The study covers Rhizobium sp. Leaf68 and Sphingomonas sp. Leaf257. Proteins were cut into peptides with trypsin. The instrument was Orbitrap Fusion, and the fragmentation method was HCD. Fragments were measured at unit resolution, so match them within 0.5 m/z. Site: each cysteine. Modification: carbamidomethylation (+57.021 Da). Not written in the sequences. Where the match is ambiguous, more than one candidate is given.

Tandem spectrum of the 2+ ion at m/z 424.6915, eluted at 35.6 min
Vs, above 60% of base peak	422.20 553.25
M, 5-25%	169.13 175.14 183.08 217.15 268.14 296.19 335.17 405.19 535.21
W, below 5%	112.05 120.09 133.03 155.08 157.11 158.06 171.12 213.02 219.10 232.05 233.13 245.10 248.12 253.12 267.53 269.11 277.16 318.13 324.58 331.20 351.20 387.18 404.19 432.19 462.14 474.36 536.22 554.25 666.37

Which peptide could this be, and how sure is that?
1. (-17.03)-QAIMSCR (99%)

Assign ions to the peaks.
155.08 -> a2 | 158.06 -> y1-NH3 | 175.14 -> y1 | 183.08 -> b2 | 268.14 -> a3 | 296.19 -> b3 | 318.13 -> y2-NH3 | 335.17 -> y2 | 404.19 -> y3-H2O | 405.19 -> y3-NH3 | 422.20 -> y3 | 535.21 -> y4-H2O | 553.25 -> y4 | 554.25 -> y4 iso1 | 666.37 -> y5

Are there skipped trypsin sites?
None present.

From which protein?
Glutathione-dependent formaldehyde dehydrogenase (HKX05_19815, A0A7Y7QYK4, Sphingomonas sanguinis), residues 294 to 300.